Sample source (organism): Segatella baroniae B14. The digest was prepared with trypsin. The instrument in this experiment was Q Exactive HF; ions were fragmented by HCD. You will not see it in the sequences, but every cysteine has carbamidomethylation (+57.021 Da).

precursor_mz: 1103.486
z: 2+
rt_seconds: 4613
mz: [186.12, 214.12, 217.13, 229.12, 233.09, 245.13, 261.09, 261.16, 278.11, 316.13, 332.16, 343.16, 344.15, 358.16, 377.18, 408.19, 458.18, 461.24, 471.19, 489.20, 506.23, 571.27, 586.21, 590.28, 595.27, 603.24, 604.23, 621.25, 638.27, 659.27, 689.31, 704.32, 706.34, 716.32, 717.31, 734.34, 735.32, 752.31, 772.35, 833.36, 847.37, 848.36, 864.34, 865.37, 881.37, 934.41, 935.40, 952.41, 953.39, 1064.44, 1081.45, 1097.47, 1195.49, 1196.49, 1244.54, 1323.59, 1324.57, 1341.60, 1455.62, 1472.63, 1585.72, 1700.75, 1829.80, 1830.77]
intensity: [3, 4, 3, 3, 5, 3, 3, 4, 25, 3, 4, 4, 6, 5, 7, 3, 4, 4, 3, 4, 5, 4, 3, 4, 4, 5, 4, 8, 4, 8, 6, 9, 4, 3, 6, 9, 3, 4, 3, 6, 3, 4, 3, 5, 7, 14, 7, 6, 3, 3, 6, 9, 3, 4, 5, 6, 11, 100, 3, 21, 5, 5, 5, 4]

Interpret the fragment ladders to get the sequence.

Neutral precursor mass: 2204.957 Da, from m/z 1103.486 at charge 2+.

The y series is read from the C-terminus and starts from water plus a proton (19.018):
y2 261.16: +242.14 = a gap, perhaps E + L/I, or K + N
y ion 590.28: +329.12 = a gap that this step does not resolve
y ion 704.32: +114.04 = N
y ion 833.36: +129.04 = E
y ion 934.41: +101.05 = T
y ion 1097.47: +163.06 = Y
y ion 1244.54: +147.07 = F
y ion 1341.60: +97.06 = P
y ion 1472.63: +131.03 = M
y ion 1585.72: +113.09 = L/I
y ion 1700.75: +115.03 = D
y ion 1829.80: +129.05 = E
MH+ minus the last y ion: 376.16 = a gap that this step does not resolve

The b-ion series, read from the N-terminus, with a start of 1.007 (one proton):
b2 278.11: +277.10 = a gap, perhaps N + Y
b3 377.18: +99.07 = V
b4 506.23: +129.05 = E
b5 621.25: +115.02 = D
b6 734.34: +113.09 = L/I
b7 865.37: +131.03 = M

What the steps support is [gap 277.10]VEDLMPFYTEN[gap 329.12][gap 242.14]; they leave the rest open. I and L are not distinguished.

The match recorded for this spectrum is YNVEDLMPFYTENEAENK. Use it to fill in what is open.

277.10 = YN (calculated 277.106)
329.12 = EAE (calculated 329.122)
242.14 = NK (calculated 242.138)
Calculated mass 2204.957 Da; observed 2204.957 Da.

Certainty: 99%
Interpreted peaks: 186.12 [int(NV-CO)], 214.12 [int(NV)], 217.13 [int(PF-CO)], 229.12 [int(VE)], 245.13 [int(PF)], 261.09 [b2-NH3], 261.16 [y2], 278.11 [b2], 343.16 [int(NVE)], 344.15 [int(VED)], 358.16 [int(EDL)], 377.18 [b3], 408.19 [int(PFY)], 458.18 [int(NVED)], 489.20 [b4-NH3], 506.23 [b4], 590.28 [y5], 603.24 [b5-H2O], 604.23 [b5-NH3], 621.25 [b5], 704.32 [y6], 706.34 [a6], 716.32 [b6-H2O], 717.31 [b6-NH3], 734.34 [b6], 833.36 [y7], 847.37 [b7-H2O], 865.37 [b7], 934.41 [y8], 1097.47 [y9], 1244.54 [y10], 1323.59 [y11-H2O], 1324.57 [y11-NH3], 1341.60 [y11], 1455.62 [y12-NH3], 1472.63 [y12], 1585.72 [y13], 1700.75 [y14], 1829.80 [y15]